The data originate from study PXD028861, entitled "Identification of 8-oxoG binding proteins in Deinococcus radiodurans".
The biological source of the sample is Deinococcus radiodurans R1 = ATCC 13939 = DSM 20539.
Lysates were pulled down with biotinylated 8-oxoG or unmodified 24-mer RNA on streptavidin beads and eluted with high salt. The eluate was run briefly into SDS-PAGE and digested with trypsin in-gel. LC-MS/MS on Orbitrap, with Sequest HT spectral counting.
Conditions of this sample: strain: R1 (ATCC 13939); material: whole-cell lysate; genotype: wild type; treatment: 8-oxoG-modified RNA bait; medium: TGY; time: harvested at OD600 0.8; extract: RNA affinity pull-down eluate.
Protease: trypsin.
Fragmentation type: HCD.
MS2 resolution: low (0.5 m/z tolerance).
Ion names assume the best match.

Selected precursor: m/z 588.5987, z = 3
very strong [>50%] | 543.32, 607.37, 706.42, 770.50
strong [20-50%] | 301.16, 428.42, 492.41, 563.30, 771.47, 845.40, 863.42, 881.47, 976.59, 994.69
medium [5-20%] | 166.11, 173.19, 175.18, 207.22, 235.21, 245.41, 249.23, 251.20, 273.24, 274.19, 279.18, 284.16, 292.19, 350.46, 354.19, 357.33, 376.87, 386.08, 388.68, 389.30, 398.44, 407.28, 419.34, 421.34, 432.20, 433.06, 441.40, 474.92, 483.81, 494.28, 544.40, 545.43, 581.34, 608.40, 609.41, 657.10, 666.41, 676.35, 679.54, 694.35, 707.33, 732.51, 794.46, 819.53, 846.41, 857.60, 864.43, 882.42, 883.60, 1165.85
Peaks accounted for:
175.18 y1
421.34 y3
492.41 y4
607.37 y5
770.50 y6
386.08 y6^2
883.60 y7
732.51 y13^2
301.16 b2
354.19 b6^2
794.46 b7
881.47 b8
441.40 b8^2
994.69 b9
863.42 b8-H2O
432.20 b8-H2O^2
976.59 b9-H2O
273.24 a2
608.40 y5 isotope
771.47 y6 isotope
864.43 b8-H2O isotope
882.42 b8 isotope
Putative peptide: YHPHGDSSIYDAM(+15.99)VR
Probability: 99%
Theoretical neutral mass: 1762.7733 Da | Precursor mass error: +0.5 ppm | Share of listed intensity explained: 52% | Protein match: DNA gyrase subunit A (gyrA, Q9RT53) | Protein positions: 73-87 | Order not fixed by the main ion series: Y1-H2, P3-D6, M13-V14